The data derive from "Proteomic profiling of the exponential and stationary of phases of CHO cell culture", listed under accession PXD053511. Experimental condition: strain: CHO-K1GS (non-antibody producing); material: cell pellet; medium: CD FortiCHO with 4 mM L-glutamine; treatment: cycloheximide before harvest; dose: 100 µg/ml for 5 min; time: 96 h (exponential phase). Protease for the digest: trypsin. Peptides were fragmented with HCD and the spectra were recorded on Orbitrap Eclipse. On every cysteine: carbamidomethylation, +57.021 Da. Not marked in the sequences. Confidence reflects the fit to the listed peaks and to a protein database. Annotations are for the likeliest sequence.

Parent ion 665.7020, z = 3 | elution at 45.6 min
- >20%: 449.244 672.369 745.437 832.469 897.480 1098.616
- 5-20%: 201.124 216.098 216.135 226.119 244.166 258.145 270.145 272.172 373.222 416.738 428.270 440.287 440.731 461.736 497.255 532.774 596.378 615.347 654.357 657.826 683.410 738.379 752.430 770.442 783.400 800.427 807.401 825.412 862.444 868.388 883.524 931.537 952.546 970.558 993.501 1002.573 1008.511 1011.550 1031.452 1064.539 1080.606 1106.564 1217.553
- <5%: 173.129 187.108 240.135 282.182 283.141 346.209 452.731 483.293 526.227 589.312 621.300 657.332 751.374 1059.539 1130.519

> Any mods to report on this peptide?
No, none to report.

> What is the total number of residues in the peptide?
It contains 20 residues.

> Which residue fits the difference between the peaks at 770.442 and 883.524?
The gap amounts to 113.082; the matching residue is leucine or isoleucine (L/I) at residue mass 113.084.

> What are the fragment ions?
173.129	internal-LS-CO
201.124	internal-LS
216.098	internal-SQ
216.135	b2
226.119	internal-QP
258.145	y2-NH3
270.145	internal-PTA
283.141	internal-PQG
346.209	y3
440.731	y9-NH3++
449.244	y9++
483.293	b5
596.378	b6
615.347	y6
654.357	y7-H2O
672.369	y7
683.410	b7
752.430	b8-H2O
770.442	b8
783.400	y8-NH3
800.427	y8
883.524	b9
897.480	y9
952.546	b10-H2O
970.558	b10
1008.511	y10-NH3
1080.606	b11-H2O
1098.616	b11

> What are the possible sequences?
{"SKGPLLSSLSQPQGPTAAQK": 0.99}